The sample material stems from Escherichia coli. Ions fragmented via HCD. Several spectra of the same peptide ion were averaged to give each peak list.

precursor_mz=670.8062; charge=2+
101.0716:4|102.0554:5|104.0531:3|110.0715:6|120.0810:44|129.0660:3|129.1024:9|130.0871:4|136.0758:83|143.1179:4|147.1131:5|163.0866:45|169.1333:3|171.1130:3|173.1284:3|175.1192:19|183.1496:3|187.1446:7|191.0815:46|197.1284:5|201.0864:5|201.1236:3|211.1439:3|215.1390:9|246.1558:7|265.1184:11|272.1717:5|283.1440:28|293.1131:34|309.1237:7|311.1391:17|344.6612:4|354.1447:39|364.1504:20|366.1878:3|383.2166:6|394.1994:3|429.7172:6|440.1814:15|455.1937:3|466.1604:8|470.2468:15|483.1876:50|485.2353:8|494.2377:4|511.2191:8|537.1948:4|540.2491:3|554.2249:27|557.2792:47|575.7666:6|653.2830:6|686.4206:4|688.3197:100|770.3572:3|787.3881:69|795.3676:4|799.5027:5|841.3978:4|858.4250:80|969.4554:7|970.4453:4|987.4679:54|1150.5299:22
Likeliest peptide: [+43.0058]-FYEAVMSSHAR
Estimated confidence: 99%
Other candidates: none in contention
PTMs: carbamylation on the N-terminus; Elemental formula: C58H85N17O18S; Calculated mass: 1339.5979 Da; Intensity explained: 84%; Cleavages seen: 10 of 10; From protein: Ribonuclease R (rnr, P21499); Protein positions: 370-380; Residues the ladder does not order: none
Ions assigned: {"688.3197": "y6+", "136.0758": "Y immonium", "858.4250": "y8+", "787.3881": "y7+", "987.4679": "y9+", "483.1876": "b3+", "557.2792": "y5+", "191.0815": "b1+", "163.0866": "a1+", "120.0810": "F immonium", "354.1447": "b2+", "293.1131": "internal YE", "554.2249": "b4+", "1150.5299": "y10+", "364.1504": "internal YEA", "175.1192": "y1+", "470.2468": "y4+", "265.1184": "internal YE-CO", "485.2353": "y9-H2O++", "969.4554": "y9-H2O+", "246.1558": "y2+", "383.2166": "y3+", "429.7172": "y8++", "110.0715": "H immonium", "575.7666": "y10++", "102.0554": "E immonium", "201.0864": "internal EA", "143.1179": "internal AV-CO", "841.3978": "y8-NH3+", "970.4453": "y9-NH3+", "344.6612": "y6++", "494.2377": "y9++", "770.3572": "y7-NH3+", "455.1937": "a3+", "394.1994": "y7++", "540.2491": "y5-NH3+", "171.1130": "internal AV", "104.0531": "M immonium", "366.1878": "y3-NH3+"}